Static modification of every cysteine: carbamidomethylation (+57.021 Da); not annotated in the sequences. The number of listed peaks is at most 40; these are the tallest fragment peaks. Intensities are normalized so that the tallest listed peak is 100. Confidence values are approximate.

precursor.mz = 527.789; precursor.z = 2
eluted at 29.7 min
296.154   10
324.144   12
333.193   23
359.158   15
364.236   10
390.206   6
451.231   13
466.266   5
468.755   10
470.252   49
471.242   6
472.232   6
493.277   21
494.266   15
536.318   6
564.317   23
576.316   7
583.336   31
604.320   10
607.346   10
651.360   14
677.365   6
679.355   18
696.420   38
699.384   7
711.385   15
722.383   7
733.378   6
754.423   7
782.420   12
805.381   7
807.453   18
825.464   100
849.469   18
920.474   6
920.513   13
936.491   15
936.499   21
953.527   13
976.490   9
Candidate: TQELIHWK
Estimated probability: 50%
Competing matches: TQEIIHWK (50%)
Leucine and isoleucine cannot be told apart here.
Precursor neutral mass: 1053.563 Da
Fragment ions (top candidate): {"296.15": "internal HW-CO", "324.14": "internal HW", "333.19": "y(2)", "359.16": "b(3)", "364.24": "internal LIH", "468.76": "y(7)-NH3²⁺", "470.25": "y(3)", "493.28": "internal ELIH", "583.34": "y(4)", "696.42": "y(5)", "722.38": "b(6)", "807.45": "y(6)-H2O", "825.46": "y(6)", "936.49": "y(7)-NH3", "953.53": "y(7)"}

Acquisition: Biological source: Adineta vaga. Recorded for this sample: material: whole animal soluble protein extract. Digestion enzyme: trypsin. The data come from timsTOF Pro.